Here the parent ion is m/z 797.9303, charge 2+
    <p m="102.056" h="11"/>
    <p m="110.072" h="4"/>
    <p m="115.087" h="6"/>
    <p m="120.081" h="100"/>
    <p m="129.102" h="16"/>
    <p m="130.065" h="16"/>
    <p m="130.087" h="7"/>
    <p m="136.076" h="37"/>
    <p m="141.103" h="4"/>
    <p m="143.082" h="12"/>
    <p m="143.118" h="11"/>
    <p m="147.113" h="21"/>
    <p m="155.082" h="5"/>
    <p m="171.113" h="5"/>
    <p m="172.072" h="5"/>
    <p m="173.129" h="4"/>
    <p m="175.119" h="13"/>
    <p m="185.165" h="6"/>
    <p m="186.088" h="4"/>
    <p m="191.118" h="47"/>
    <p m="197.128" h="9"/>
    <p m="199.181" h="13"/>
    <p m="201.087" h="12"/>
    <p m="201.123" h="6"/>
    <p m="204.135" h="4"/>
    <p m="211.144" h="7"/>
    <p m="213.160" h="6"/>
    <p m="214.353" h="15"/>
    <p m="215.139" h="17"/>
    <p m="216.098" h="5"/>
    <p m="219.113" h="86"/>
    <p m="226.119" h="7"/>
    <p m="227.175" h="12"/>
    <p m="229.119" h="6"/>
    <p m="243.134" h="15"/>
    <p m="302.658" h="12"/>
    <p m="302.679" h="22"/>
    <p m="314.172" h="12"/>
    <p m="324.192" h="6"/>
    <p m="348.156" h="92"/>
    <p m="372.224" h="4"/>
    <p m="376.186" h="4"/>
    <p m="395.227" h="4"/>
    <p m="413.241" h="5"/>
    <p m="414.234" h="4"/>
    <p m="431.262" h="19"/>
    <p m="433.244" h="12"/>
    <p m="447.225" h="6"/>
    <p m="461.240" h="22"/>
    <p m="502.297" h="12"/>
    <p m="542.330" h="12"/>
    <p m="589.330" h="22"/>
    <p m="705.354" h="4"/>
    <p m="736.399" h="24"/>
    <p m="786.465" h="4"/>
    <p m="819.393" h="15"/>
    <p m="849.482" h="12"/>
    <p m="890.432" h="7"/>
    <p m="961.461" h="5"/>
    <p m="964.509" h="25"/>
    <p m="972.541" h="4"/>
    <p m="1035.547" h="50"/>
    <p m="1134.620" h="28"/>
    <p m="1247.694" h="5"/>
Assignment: FAEIVADIFSANGIK
ID confidence: very strong
Modified residues: none
Formula: C74H115N17O22
Calculated monoisotopic mass: 1593.8403 Da
Error: +3.6 ppm
Matched intensity: 73%
Bonds covered: 11 of 14
Neutral mass: 1593.846 Da
Peak labels: 147.113 (y(1)), 431.262 (y(4)), 502.297 (y(5)), 589.330 (y(6)), 736.399 (y(7)), 849.482 (y(8)), 964.509 (y(9)), 1035.547 (y(10)), 1134.620 (y(11)), 1247.694 (y(12)), 219.113 (b(2)), 348.156 (b(3)), 461.240 (b(4)), 129.102 (y(1)-18), 130.087 (y(1)-17), 414.234 (y(4)-17), 191.118 (a(2)), 433.244 (a(4)), 143.118 (int VA-28), 171.113 (int VA), 172.072 (int NG), 185.165 (int IV-28), 186.088 (int AN), 201.087 (int AE), 201.123 (int DI-28), 213.160 (int IV), 215.139 (int EI-28), 229.119 (int DI), 243.134 (int EI), 314.172 (int AEI), 376.186 (int DIF), 413.241 (int AEIV), 447.225 (int ADIF), 102.056 (imm. E), 120.081 (imm. F)

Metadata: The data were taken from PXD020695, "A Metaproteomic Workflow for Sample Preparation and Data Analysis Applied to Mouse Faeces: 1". Faecal microbial cells extracted in phosphate/Tween buffer, SDS lysis with bead beating, acetone/methanol precipitation, LysC/trypsin digestion, C18 StageTips; EASY-nLC 1200 with 20 cm C18 column, 113 min gradient, Q Exactive HF top-12 DDA with HCD. Conditions of this sample: organism: mouse gut metagenome; material: faeces. enzyme=trypsin. Peptides were fragmented with HCD and the spectra were recorded on Q Exactive HF.